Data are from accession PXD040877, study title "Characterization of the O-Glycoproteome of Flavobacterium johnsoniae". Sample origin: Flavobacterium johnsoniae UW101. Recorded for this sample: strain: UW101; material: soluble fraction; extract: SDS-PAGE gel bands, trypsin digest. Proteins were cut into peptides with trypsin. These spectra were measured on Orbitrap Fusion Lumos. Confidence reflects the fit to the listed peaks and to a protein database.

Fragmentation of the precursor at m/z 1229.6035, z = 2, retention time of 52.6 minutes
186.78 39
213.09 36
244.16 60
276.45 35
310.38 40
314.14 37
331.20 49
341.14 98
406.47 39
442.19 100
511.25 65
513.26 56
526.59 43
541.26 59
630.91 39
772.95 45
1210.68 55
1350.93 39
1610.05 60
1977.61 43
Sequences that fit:
- TPDQVAVFGFSNWFMSTVISPK, probability 60%
Annotated peaks:
ion	m/z
y2	244.16
y3	331.20
b3	314.14
b4	442.19
b5	541.26
a5	513.26
int(PDQ)	341.14
int(PDQVA)	511.25